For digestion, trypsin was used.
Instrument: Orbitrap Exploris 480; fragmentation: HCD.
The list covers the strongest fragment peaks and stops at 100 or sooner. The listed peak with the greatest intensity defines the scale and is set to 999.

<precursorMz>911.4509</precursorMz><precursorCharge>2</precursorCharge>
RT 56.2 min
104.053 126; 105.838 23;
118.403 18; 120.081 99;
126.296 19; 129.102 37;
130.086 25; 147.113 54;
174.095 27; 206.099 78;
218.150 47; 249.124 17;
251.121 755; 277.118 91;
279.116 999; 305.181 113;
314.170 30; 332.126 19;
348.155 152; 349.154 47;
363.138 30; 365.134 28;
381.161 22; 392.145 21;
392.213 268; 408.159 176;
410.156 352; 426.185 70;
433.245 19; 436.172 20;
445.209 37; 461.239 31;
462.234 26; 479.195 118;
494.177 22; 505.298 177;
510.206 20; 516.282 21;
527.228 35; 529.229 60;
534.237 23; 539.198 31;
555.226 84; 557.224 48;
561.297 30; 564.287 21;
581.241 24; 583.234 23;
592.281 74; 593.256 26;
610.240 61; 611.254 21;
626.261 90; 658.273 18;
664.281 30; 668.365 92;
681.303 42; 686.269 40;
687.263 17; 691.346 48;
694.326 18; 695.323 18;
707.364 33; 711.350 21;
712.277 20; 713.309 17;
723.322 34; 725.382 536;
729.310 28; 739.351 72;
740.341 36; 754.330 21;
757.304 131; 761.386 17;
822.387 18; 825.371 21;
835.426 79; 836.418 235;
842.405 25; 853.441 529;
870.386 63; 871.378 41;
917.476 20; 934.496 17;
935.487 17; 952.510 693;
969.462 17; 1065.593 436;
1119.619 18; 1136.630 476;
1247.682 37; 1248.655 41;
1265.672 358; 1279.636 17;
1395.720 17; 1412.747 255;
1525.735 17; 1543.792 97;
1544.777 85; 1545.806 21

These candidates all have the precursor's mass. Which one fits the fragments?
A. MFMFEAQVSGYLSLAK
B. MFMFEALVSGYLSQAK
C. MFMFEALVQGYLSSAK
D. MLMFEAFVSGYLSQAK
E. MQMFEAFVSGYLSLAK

C

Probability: 0.99
Peak labels: 104.05 = immonium M, 120.08 = immonium F, 129.10 = y1-H2O, 130.09 = y1-NH3, 147.11 = y1, 218.15 = y2, 249.12 = int. FE-CO, 251.12 = a2, 277.12 = int. FE, 279.12 = b2, 305.18 = y3, 314.17 = int. EAL, 348.16 = int. FEA, 392.15 = b3-H2O, 392.21 = y4, 408.16 = int. MFE, 410.16 = b3, 426.19 = int. FMF, 461.24 = int. FEAL, 462.23 = int. QGYL, 479.20 = int. MFEA, 505.30 = y5, 529.23 = a4, 555.23 = int. FMFE, 557.22 = b4, 658.27 = a5, 668.37 = y6, 686.27 = b5, 725.38 = y7, 729.31 = a6, 757.30 = b6, 835.43 = y8-H2O, 836.42 = y8-NH3, 853.44 = y8, 870.39 = b7, 934.50 = y9-H2O, 935.49 = y9-NH3, 952.51 = y9, 969.46 = b8, 1065.59 = y10, 1136.63 = y11, 1248.66 = y12-NH3, 1265.67 = y12, 1395.72 = y13-NH3, 1412.75 = y13, 1543.79 = y14